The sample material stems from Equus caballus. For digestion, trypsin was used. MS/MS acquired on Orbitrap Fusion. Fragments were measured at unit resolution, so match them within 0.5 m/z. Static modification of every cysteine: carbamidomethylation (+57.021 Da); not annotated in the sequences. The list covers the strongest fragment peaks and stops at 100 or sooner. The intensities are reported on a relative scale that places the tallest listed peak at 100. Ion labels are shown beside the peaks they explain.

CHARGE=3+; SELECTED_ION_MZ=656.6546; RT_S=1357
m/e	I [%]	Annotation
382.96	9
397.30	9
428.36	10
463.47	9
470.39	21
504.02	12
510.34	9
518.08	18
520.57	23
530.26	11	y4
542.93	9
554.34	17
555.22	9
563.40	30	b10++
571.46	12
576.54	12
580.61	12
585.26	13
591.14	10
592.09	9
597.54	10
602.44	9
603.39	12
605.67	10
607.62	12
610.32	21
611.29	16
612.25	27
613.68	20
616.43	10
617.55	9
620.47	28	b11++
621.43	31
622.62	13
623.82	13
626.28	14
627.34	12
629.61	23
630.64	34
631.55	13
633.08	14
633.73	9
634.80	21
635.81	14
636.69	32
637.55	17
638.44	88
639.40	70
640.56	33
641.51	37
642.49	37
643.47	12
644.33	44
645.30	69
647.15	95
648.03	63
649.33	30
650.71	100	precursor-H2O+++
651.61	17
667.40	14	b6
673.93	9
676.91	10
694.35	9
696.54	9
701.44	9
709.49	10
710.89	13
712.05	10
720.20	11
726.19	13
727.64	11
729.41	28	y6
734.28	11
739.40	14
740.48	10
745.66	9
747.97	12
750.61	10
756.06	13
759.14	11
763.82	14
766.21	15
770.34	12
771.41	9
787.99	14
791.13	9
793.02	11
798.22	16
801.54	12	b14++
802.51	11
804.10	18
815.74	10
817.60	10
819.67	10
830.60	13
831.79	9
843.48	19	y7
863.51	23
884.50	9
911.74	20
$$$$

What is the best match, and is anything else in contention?
SHLIESPPTYNAQYGYK (0.99)

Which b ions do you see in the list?
b6, b10, b11 and b14.

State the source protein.
Prostaglandin G/H synthase 2 (PTGS2, O19183), residues 107 to 123.

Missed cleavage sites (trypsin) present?
No missed cleavages.

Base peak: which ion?
At m/z 650.71 the ion is precursor-H2O+++, which denotes the whole peptide after loss of water.